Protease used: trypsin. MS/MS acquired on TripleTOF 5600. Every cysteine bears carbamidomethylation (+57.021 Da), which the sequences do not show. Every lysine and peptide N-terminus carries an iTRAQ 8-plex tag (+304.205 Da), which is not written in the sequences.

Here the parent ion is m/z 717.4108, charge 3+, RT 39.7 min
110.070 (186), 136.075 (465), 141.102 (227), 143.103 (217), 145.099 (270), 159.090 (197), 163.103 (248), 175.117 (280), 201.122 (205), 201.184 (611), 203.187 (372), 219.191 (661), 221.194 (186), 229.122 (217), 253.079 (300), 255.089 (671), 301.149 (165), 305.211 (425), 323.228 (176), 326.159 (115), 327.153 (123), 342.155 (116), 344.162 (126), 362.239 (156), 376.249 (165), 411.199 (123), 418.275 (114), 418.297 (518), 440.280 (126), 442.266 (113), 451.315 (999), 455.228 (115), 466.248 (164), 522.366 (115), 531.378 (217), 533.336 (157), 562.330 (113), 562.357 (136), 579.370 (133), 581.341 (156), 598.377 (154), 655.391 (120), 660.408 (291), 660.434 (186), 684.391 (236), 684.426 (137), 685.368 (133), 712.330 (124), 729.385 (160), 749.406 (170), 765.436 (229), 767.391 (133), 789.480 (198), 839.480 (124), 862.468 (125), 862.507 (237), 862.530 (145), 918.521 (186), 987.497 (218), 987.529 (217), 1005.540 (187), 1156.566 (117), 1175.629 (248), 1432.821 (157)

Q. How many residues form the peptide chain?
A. 13 amino acid residues.

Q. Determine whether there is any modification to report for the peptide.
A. No, there is none to report.

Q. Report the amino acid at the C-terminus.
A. Lysine, symbol K.

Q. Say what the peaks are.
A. Imm-W at 159.09; whole tag at 305.21; b1 at 418.30; y1 at 451.32; b2 at 531.38; y2-NH3 at 562.36; y2 at 579.37; b3 at 660.43; b4 at 789.48; y4 at 862.51; b5 at 918.52; b6-H2O at 987.53; b6 at 1005.54; b8 at 1175.63

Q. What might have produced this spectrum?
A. LLEEESVAIPWQK
Certainty: 0.99